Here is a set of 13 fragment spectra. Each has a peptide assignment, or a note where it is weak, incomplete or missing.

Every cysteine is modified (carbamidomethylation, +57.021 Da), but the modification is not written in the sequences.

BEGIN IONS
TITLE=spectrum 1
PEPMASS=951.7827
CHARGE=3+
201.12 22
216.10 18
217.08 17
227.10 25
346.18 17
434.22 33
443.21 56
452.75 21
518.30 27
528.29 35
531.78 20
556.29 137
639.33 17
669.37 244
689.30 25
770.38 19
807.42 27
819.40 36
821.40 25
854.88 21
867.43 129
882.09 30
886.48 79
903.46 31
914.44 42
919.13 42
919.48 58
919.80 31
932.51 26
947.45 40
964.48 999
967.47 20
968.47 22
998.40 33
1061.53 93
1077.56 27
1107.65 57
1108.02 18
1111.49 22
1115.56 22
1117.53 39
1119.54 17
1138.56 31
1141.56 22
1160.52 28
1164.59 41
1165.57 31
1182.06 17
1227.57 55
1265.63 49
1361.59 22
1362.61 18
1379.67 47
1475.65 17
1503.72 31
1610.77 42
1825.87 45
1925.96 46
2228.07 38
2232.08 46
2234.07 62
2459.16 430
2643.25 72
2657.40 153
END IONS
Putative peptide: LSYPPHSVS[Phospho]PTDINTSLPPMSSFHR[Label:13C(6)] (confidence 0.60); or LSYPPHS[Phospho]VSPTDINTSLPPMSSFHR[Label:13C(6)] (confidence 0.15); or LSYPPHSVSPT[Phospho]DINTSLPPMSSFHR[Label:13C(6)] (confidence 0.10); or other (confidence 0.15)
Neutral mass: 2852.326 Da
Peaks accounted for, assuming the first:
y(8) 964.48
y(7) 867.43
y(11) 1265.63
y(12) 1379.67
p-H3PO4(3+) 919.13
y(10) 1164.59
y(8)-NH3 947.45
y(7)(2+) 434.22
y(16)(2+) 903.46
y(9) 1077.56
b(2) 201.12
b(12) 1361.59
y(6) 770.38
b(20)(2+) 1108.02
y(5) 639.33
b(3)-H2O 346.18

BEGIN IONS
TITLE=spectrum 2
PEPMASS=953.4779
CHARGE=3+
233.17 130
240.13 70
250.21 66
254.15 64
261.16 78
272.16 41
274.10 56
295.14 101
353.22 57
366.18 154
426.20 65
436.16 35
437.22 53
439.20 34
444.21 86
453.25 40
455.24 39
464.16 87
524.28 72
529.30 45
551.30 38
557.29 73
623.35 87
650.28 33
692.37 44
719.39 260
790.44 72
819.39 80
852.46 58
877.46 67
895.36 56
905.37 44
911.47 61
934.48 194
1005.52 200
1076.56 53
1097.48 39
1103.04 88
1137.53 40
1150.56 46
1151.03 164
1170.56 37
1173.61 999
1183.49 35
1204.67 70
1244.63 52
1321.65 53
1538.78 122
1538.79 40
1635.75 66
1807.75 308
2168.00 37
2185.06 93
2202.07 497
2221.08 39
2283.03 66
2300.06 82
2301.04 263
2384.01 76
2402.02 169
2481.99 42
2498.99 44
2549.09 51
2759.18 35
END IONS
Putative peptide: LASVPAGGAVAVSAAPGS[Phospho]AAPAAGSAPAAAEEK[Label:2H(4)] (confidence 0.70); or LASVPAGGAVAVS[Phospho]AAPGSAAPAAGSAPAAAEEK[Label:2H(4)] (confidence 0.20)
Neutral mass: 2857.412 Da
Peaks accounted for, assuming the first:
y(13) 1173.61
y(7) 719.39
y(11) 1005.52
y(10) 934.48
y(18)-H3PO4 1538.78
internal PGS[Phospho]AA 464.16
y(8) 790.44
b(15)-H2O 1204.67
internal AAP 240.13
y(9) 877.46
b(3)-H2O 254.15
b(4)-H2O 353.22
y(12) 1076.56
y(14) 1244.63
b(3) 272.16
internal PAGGAV 453.25
y(5) 551.30

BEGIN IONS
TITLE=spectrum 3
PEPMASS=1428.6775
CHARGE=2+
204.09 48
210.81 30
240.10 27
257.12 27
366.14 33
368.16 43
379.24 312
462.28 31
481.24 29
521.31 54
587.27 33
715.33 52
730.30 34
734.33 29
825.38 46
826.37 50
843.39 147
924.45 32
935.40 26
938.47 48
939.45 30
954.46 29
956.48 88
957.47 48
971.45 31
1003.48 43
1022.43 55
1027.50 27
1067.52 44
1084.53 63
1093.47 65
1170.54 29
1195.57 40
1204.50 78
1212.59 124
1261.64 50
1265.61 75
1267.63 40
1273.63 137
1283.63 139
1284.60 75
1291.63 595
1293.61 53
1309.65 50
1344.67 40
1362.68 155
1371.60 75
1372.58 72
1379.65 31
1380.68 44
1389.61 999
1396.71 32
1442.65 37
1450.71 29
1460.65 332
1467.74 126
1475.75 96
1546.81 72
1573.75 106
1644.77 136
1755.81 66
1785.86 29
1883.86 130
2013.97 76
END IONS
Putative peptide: ISEEQQQLQQALAPAQASSNSST[Phospho]PTR[Label:13C(6)] (confidence 0.85); or ISEEQQQLQQALAPAQASSNSS[Phospho]TPTR[Label:13C(6)] (confidence 0.05)
Calculated mass: 2855.3394 Da | Backbone bonds with an ion: 14 of 25 | Neutral mass: 2855.340 Da | Stretches of unproven order: I1-Q5, P14-Q16, S19-N20, S21-T23, P24-R26
Peaks accounted for, assuming the first:
y(13) 1389.61
y(13)-H3PO4 1291.63
y(14) 1460.65
y(3) 379.24
y(14)-H3PO4 1362.68
b(7) 843.39
b(11) 1283.63
y(16) 1644.77
y(18)-NH3 1883.86
b(13) 1467.74
b(10) 1212.59
y(15) 1573.75
y(15)-H3PO4 1475.75
b(8) 956.48
y(11)-NH3 1204.50
y(19) 2013.97
b(11)-H2O 1265.61
y(13)-H2O 1371.60
b(14)-H2O 1546.81
y(13)-NH3 1372.58
y(17)-NH3 1755.81
y(10) 1093.47
b(9) 1084.53
y(9) 1022.43
b(6) 715.33
b(7)-NH3 826.37
b(8)-H2O 938.47
b(7)-H2O 825.38
b(9)-NH3 1067.52
b(10)-NH3 1195.57
y(14)-H2O 1442.65
b(5) 587.27
b(12) 1396.71
y(9)-H3PO4 924.45
y(4)-H3PO4 462.28
b(8)-NH3 939.45
y(6) 734.33
b(13)-NH3 1450.71
internal QQ 257.12
y(8) 935.40

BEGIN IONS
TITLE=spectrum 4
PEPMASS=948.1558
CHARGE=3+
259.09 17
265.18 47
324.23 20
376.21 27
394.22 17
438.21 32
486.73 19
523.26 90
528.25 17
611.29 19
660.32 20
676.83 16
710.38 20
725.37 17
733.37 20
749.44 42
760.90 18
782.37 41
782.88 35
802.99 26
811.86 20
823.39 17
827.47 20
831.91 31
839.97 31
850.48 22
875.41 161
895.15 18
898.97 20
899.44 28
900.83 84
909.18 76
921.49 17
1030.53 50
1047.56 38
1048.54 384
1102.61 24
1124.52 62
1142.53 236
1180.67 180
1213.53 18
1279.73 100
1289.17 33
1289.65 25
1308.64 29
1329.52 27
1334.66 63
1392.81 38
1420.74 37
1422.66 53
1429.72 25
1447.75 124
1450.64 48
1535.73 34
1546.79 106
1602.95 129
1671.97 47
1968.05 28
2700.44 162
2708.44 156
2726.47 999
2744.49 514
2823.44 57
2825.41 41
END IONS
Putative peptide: R[Label:13C(6)]TGSDHTNPTS[Phospho]PLLVK[Label:2H(4)]PSDLLEENK[Label:2H(4)] (confidence 0.60); or R[Label:13C(6)]TGSDHTNPT[Phospho]SPLLVK[Label:2H(4)]PSDLLEENK[Label:2H(4)] (confidence 0.35)
Neutral mass: 2841.446 Da
Peaks accounted for, assuming the first:
y(9) 1048.54
b(11)-H3PO4 1142.53
y(10) 1180.67
b(8) 875.41
y(14) 1602.95
y(11) 1279.73
b(5) 523.26
y(9)-H2O 1030.53
b(13) 1450.64
y(2) 265.18
y(15)-H3PO4 1671.97
y(6) 749.44
b(14)(2+) 782.37
y(12) 1392.81
b(8)(2+) 438.21
b(15)(2+) 831.91
y(17) 1968.05
y(3)-H2O 376.21
b(23)(2+) 1289.65
b(6) 660.32
internal PLL 324.23
b(14)-H3PO4(2+) 733.37
b(9)(2+) 486.73
b(10)-H2O(2+) 528.25
y(3) 394.22
b(15)-NH3(2+) 823.39
b(13)-H3PO4(2+) 676.83

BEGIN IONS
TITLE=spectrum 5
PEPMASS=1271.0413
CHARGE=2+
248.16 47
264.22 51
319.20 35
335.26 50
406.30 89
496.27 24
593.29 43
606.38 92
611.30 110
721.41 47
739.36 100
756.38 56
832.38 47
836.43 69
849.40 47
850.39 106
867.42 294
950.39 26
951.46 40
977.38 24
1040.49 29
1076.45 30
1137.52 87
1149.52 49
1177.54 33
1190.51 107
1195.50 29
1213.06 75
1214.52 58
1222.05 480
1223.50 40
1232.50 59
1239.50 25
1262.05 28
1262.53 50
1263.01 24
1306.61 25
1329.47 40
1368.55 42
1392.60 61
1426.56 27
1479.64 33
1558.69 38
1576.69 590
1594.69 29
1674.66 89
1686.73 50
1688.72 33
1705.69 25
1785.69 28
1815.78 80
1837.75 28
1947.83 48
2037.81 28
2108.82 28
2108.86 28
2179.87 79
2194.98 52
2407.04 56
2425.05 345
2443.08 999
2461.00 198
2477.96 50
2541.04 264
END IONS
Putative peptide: FTDK[Label:2H(4)]DQQPSGS[Phospho]EGEDDDAEAALK[Label:2H(4)] (confidence 0.75); or FTDK[Label:2H(4)]DQQPS[Phospho]GSEGEDDDAEAALK[Label:2H(4)] (confidence 0.25)
Neutral mass: 2540.068 Da
Peaks accounted for, assuming the first:
y(16)-H3PO4 1576.69
p-H3PO4(2+) 1222.05
b(7) 867.42
b(5) 611.30
b(7)-NH3 850.39
b(6) 739.36
y(6) 606.38
y(16) 1674.66
y(4) 406.30
y(11) 1137.52
b(21)-H3PO4 2179.87
y(8) 836.43
y(14)-H3PO4 1392.60
y(21)-H3PO4 2194.98
y(2) 264.22
y(3) 335.26
p-NH3(2+) 1262.53
y(19)-H3PO4 1947.83
b(7)-H2O 849.40
b(5)-H2O 593.29
y(9) 951.46
y(15)-H3PO4 1479.64
b(11)-H3PO4 1177.54
y(20)-H3PO4(2+) 1040.49
b(19)-H3PO4 2037.81
y(17)-NH3 1785.69
b(20)-H3PO4 2108.86
b(4) 496.27

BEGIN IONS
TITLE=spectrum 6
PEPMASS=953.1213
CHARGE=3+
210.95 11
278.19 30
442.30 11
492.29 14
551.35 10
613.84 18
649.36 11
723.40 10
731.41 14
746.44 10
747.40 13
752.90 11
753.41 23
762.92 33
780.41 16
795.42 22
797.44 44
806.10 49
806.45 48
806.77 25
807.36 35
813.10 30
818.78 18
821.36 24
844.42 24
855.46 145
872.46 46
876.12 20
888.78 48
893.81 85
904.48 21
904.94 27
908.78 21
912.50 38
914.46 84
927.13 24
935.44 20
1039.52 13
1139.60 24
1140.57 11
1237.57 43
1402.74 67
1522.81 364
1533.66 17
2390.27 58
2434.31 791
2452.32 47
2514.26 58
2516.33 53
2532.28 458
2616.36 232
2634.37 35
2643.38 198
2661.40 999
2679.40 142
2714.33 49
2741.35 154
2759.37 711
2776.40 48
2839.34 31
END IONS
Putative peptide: S[Phospho]GTPPR[Label:13C(6)]QGSITS[Phospho]PQANEQSVTPQR[Label:13C(6)]R[Label:13C(6)] (confidence 0.25); or SGT[Phospho]PPR[Label:13C(6)]QGSITS[Phospho]PQANEQSVTPQR[Label:13C(6)]R[Label:13C(6)] (confidence 0.20); or S[Phospho]GT[Phospho]PPR[Label:13C(6)]QGSITSPQANEQSVTPQR[Label:13C(6)]R[Label:13C(6)] (confidence 0.15); or S[Phospho]GTPPR[Label:13C(6)]QGS[Phospho]ITSPQANEQSVTPQR[Label:13C(6)]R[Label:13C(6)] (confidence 0.10); or other (confidence 0.30)
Neutral mass: 2856.342 Da
Peaks accounted for, assuming the first:
y(22)-H3PO4 2434.31
y(22) 2532.28
y(13) 1522.81
y(22)-H2O 2514.26
b(12)-H3PO4 1237.57
y(10)(2+) 613.84
y(8)(2+) 492.29
y(11)(2+) 649.36
y(13)-H2O(2+) 752.90
y(4)-NH3 551.35

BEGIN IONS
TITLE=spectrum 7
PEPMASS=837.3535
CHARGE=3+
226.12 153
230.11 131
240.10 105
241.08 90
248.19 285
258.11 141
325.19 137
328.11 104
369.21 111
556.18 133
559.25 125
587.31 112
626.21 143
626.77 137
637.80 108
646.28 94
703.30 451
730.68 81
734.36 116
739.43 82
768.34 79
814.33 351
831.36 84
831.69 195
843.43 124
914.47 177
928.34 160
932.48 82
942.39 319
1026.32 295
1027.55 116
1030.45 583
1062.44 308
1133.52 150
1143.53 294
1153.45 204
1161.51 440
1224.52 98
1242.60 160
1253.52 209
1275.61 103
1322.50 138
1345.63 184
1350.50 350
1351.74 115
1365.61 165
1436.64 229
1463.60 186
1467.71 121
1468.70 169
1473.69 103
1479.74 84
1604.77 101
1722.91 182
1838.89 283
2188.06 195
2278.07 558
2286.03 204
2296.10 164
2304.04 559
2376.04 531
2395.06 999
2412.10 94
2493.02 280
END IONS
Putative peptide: QESCS[Phospho]PHHPQVLAQQGSGSS[Phospho]PK[Label:2H(4)] (confidence 0.75); or QESCS[Phospho]PHHPQVLAQQGSGS[Phospho]SPK[Label:2H(4)] (confidence 0.10); or QES[Phospho]CSPHHPQVLAQQGSGSS[Phospho]PK[Label:2H(4)] (confidence 0.05)
Neutral mass: 2509.039 Da
Peaks accounted for, assuming the first:
y(10) 1030.45
y(7) 703.30
y(8)-NH3 814.33
b(11)-NH3 1350.50
y(9)-NH3 942.39
b(8)-NH3 1026.32
y(11) 1143.53
y(2) 248.19
y(17) 1838.89
p-NH3(3+) 831.69
b(12)-NH3 1463.60
y(12) 1242.60
b(10)-NH3(2+) 626.21
b(2) 258.11
internal PQV 325.19
a(2) 230.11
y(5) 559.25
y(14) 1467.71
y(14)(2+) 734.36
b(2)-H2O 240.10
b(3)-NH3 328.11
y(15) 1604.77
y(6) 646.28
b(2)-NH3 241.08
y(8) 831.36
y(10)-H3PO4 932.48

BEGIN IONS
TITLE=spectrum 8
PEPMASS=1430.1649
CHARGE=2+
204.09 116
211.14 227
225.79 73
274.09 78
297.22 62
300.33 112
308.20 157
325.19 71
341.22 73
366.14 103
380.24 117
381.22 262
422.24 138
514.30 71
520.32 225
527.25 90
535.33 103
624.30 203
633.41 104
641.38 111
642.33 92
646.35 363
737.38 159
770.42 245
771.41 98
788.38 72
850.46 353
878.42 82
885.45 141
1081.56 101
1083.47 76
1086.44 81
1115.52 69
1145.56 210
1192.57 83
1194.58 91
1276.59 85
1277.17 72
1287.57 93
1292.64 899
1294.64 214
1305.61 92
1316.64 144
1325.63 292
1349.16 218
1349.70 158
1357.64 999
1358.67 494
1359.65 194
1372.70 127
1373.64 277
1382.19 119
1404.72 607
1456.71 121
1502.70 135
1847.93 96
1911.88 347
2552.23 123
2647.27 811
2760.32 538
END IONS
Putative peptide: LPPLNSDIGGSS[Phospho]ANVPDLM[Oxidation]DEFIAER[Label:13C(6)] (confidence 0.55); or LPPLNSDIGGS[Phospho]SANVPDLM[Oxidation]DEFIAER[Label:13C(6)] (confidence 0.40)
Neutral mass: 2858.315 Da
Peaks accounted for, assuming the first:
y(11) 1357.64
b(15)-H3PO4 1404.72
b(8) 850.46
y(18)-H3PO4 1911.88
y(25)(2+) 1373.64
y(3) 381.22
y(6) 770.42
b(2) 211.14
y(9) 1145.56
b(7) 737.38
b(3) 308.20
y(7) 885.45
internal PPLN 422.24
b(15) 1502.70
y(12) 1456.71
y(5) 641.38
b(5) 535.33
internal PLNSD 527.25
y(23)(2+) 1276.59
internal PLN 325.19

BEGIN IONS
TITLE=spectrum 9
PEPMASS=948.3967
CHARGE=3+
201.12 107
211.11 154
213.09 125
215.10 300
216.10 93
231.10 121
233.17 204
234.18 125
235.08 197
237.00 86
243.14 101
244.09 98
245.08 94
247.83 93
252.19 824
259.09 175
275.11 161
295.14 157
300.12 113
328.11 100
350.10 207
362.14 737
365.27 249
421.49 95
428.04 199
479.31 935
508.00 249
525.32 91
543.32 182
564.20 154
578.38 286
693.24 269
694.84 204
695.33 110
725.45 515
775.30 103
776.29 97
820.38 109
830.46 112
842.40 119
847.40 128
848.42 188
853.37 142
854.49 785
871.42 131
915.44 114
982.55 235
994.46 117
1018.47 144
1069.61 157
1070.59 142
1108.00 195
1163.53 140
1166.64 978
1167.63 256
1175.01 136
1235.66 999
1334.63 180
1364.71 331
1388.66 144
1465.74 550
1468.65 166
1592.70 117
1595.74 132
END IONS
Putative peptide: DVM[Oxidation]SDETNNEETES[Phospho]PSQEFVNITK[Label:2H(4)] (confidence 0.98)
Calculated mass: 2842.1678 Da | Backbone bonds with an ion: 12 of 23 | Neutral mass: 2842.168 Da | Stretches of unproven order: D1-V2, S4-D5, T7-S14, P15-S16, T23-K24
Peaks accounted for:
y(11)-H3PO4 1235.66
y(10) 1166.64
y(4) 479.31
y(2) 252.19
y(7) 854.49
b(3) 362.14
y(13)-H3PO4 1465.74
y(6) 725.45
y(12)-H3PO4 1364.71
b(2) 215.10
y(5) 578.38
b(6) 693.24
y(3) 365.27
y(8) 982.55
internal M[Oxidation]SD 350.10
internal M[Oxidation]S 235.08
internal EE 259.09
b(5) 564.20
internal ET-H2O 213.09
y(2)-H2O 234.18
internal ET 231.10
internal NE 244.09
b(7)-H2O 776.29
internal DE 245.08
internal TN 216.10

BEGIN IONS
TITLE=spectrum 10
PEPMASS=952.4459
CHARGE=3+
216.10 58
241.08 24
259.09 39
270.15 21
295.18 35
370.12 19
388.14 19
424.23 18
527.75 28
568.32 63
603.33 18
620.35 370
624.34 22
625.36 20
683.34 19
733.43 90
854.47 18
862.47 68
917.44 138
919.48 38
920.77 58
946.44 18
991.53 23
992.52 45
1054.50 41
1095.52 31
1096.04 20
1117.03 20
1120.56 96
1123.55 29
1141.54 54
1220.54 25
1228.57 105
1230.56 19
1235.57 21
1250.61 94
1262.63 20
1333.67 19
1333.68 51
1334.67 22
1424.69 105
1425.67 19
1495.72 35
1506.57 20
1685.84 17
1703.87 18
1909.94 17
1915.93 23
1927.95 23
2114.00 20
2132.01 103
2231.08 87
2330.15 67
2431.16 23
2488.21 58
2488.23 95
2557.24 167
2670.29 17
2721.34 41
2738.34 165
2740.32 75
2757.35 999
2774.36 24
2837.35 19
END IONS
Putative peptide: S[Phospho]LSGTVVSER[Label:13C(6)]EEAPVSSHSFDSSNVR[Label:13C(6)] (confidence 0.55); or SLS[Phospho]GTVVSER[Label:13C(6)]EEAPVSSHSFDSSNVR[Label:13C(6)] (confidence 0.40); or SLSGT[Phospho]VVSER[Label:13C(6)]EEAPVSSHSFDSSNVR[Label:13C(6)] (confidence 0.05)
Neutral mass: 2854.316 Da
Peaks accounted for, assuming the first:
y(24)-H2O 2557.24
y(8) 917.44
y(11) 1228.57
y(13) 1424.69
y(19) 2132.01
y(20) 2231.08
y(21) 2330.15
y(5) 568.32
y(23) 2488.21
y(10) 1141.54
y(9) 1054.50
y(14) 1495.72
b(21)-H3PO4(2+) 1095.52
y(9)(2+) 527.75
b(19)-H3PO4 1927.95
y(17) 1915.93
b(13)-H3PO4 iso1 1334.67
b(3)-H3PO4 270.15
b(12)-H3PO4 1262.63
y(19)-H2O 2114.00
y(6) 683.34
b(13)-H3PO4 1333.67
b(17)-H3PO4 1703.87
p-H2O(3+) 946.44

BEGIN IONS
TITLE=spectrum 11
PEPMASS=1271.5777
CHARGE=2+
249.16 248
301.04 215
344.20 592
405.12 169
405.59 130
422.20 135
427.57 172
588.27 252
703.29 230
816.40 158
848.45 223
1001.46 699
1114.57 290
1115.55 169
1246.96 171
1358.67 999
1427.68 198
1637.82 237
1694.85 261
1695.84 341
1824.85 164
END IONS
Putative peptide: YISQEEGPLS[Phospho]PFLGQLDEDYR[Label:13C(6)] (confidence 0.98)
Calculated mass: 2541.1408 Da | Backbone bonds with an ion: 7 of 20 | Neutral mass: 2541.141 Da | Stretches of unproven order: Y1-S10, P11-F12, G14-Q15, E18-D19, Y20-R21
Peaks accounted for:
y(11) 1358.67
y(8) 1001.46
y(2) 344.20
y(15)-H3PO4 iso1 1695.84
y(9) 1114.57
y(15)-H3PO4 1694.85
y(4) 588.27
a(2) 249.16
y(14)-H3PO4 1637.82
y(5) 703.29
y(12)-H3PO4 1427.68
y(6) 816.40

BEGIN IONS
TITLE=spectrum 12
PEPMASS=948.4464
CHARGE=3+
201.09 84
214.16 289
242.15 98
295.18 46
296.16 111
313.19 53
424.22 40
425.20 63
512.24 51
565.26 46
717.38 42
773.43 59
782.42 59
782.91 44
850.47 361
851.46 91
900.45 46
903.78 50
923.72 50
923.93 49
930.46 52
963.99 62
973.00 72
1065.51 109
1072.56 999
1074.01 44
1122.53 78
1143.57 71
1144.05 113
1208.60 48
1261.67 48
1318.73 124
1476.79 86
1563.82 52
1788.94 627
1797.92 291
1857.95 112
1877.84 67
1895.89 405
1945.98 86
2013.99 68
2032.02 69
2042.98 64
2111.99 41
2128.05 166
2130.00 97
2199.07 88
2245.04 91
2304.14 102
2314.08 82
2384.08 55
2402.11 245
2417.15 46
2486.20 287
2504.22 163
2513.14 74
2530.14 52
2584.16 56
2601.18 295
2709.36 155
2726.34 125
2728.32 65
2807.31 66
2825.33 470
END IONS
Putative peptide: QIAESANSSS[Phospho]PQSSAGGK[Label:2H(4)]PAMSYASALR[Label:13C(6)] (confidence 0.80); or QIAESANSS[Phospho]SPQSSAGGK[Label:2H(4)]PAMSYASALR[Label:13C(6)] (confidence 0.10)
Neutral mass: 2842.317 Da
Peaks accounted for, assuming the first:
y(10) 1072.56
y(18) 1788.94
a(2) 214.16
y(24) 2402.11
y(26)-H3PO4 2504.22
y(13) 1318.73
y(19)-H3PO4 1857.95
b(3)-NH3 296.16
y(21)(2+) 1065.51
y(24)-H3PO4 2304.14
b(2) 242.15
y(21) 2130.00
y(15) 1476.79
internal AE 201.09
y(22)(2+) 1122.53
y(25)-H2O 2513.14
y(20)-H3PO4(2+) 973.00
y(21)-H3PO4 2032.02
y(20) 2042.98
b(4)-NH3 425.20
y(7) 773.43
y(16)(2+) 782.42
y(26)-H2O 2584.16
y(24)-H2O 2384.08
b(3) 313.19
y(16) 1563.82
b(5)-NH3 512.24
b(3)-H2O 295.18
y(21)-H2O 2111.99
b(4)-H2O 424.22

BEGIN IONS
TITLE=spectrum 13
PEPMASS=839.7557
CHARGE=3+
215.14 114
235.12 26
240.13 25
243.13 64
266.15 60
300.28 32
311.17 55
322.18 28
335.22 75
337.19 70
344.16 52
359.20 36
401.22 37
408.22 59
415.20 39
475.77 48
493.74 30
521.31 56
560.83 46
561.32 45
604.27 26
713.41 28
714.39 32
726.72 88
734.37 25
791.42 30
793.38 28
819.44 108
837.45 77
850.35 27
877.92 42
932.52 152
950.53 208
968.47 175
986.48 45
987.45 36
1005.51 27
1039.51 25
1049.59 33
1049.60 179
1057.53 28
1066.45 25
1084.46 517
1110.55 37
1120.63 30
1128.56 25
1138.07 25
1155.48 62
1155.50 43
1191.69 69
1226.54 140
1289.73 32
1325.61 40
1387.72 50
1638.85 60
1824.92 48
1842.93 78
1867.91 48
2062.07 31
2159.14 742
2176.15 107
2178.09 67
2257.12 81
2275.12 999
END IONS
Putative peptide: ELPPAAAIGATSLVAAPHSSSSS[Phospho]PSK[Label:2H(4)] (confidence 0.50); or ELPPAAAIGATSLVAAPHSSS[Phospho]SSPSK[Label:2H(4)] (confidence 0.10); or ELPPAAAIGATSLVAAPHSSSS[Phospho]SPSK[Label:2H(4)] (confidence 0.10); or ELPPAAAIGATSLVAAPHSS[Phospho]SSSPSK[Label:2H(4)] (confidence 0.10); or other (confidence 0.20)
Neutral mass: 2516.245 Da
Peaks accounted for, assuming the first:
y(24) 2275.12
y(10) 1084.46
y(12) 1226.54
a(2) 215.14
y(24)-H2O 2257.12
y(3) 335.22
internal PPAA 337.19
y(23) 2178.09
b(2) 243.13
internal PPA 266.15
internal PPAAA 408.22
internal PPAAAI 521.31
internal PAAA 311.17
y(19) 1867.91
y(10)-H3PO4 986.48
y(11) 1155.50
y(18)(2+) 877.92
y(13) 1325.61
y(10)-H3PO4(2+) 493.74
b(3)-H2O 322.18
y(11)-H3PO4 1057.53
y(8) 850.35
y(21)(2+) 1005.51
internal PH 235.12
internal PAA 240.13
y(12)-H3PO4 1128.56
y(10)-H2O 1066.45
y(24)(2+) 1138.07

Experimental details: This one is from Homo sapiens. The sample was digested using trypsin. Recorded on Q Exactive HF-X. Note that fragments of known charge are reported as if singly charged.